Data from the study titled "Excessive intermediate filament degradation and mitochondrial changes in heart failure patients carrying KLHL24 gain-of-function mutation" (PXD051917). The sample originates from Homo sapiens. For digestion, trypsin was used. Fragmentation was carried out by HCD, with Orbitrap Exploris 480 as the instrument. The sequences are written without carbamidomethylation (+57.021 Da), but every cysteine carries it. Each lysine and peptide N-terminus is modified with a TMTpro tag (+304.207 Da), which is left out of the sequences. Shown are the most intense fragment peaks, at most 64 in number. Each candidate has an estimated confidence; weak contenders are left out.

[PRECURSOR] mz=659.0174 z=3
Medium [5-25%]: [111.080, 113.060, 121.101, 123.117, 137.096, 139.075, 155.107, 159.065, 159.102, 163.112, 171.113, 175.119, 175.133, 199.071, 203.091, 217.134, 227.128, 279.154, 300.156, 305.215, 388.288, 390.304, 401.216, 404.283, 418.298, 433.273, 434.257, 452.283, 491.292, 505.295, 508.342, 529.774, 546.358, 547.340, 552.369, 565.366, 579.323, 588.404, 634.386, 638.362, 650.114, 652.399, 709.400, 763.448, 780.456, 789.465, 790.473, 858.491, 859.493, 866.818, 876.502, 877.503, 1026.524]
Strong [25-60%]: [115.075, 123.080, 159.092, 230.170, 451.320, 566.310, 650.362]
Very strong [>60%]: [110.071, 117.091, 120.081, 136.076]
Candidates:
  WFATTDWIAIYQR [high, 99%]
Mods: only the fixed ones
Chemical formula: C89[13C]7H136N20[15N]2O23
Calculated mass: 1974.0324 Da
Share of listed intensity explained: 33%
Neutral mass: 1974.030 Da
Order taken from the database: T4-D6, I10-Q12
Peak labels: 120.081 imm. F; 136.076 imm. Y; 159.092 imm. W; 175.119 y(1); 305.215 cleaved tag; 491.292 b(1); 579.323 y(4); 638.362 b(2); 650.362 y(5); 709.400 b(3); 763.448 y(6); 1026.524 b(6)